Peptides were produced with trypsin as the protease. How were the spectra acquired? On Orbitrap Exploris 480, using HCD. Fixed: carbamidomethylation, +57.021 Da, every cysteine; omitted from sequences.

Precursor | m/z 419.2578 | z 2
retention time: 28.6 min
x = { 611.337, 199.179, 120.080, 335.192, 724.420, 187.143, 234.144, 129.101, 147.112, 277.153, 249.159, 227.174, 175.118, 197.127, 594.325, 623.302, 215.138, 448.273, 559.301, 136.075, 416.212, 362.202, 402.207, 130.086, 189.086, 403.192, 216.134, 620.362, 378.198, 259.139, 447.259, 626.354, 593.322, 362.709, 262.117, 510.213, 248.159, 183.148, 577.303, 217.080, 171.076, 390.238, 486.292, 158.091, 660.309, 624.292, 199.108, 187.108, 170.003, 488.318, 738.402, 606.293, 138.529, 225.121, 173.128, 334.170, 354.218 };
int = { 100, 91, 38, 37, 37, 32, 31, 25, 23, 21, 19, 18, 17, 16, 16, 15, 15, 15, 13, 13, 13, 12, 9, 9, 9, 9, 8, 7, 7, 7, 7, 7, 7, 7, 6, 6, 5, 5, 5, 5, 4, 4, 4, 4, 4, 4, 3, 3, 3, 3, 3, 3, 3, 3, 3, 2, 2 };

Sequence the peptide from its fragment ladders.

The uncharged mass of the precursor at m/z 419.2578 (2+) is 836.501 Da.

We read the y series from the C-terminus, starting from water plus a proton (19.018):
y1 147.112: +128.094 = K
y2 234.144: +87.032 = S
y3 335.192: +101.048 = T
y4 448.273: +113.081 = L/I
y5 611.337: +163.064 = Y
y6 724.420: +113.083 = L/I
Taking the last y ion from MH+ leaves 113.09 = L/I

b ladder (N-terminus first), start = proton (1.007):
b2 227.174: +226.167 = a mass that would fit L/I + L/I
b3 390.238: +163.064 = Y

The peptide comes out as IIYLTSK, calculated mass 836.501 Da. The mass differences alone cannot distinguish L from I.

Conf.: 99%
Explained peaks:
129.101,y1-18
130.086,y1-17
136.075,immonium Y
147.112,y1
171.076,int TS-18
187.143,int LT-28
189.086,int TS
197.127,int LT-18
199.179,a2
215.138,int LT
216.134,y2-18
227.174,b2
234.144,y2
249.159,int IY-28
277.153,int IY
335.192,y3
362.709,y6^2
378.198,int YLT
390.238,b3
448.273,y4
593.322,y5-18
611.337,y5
724.420,y6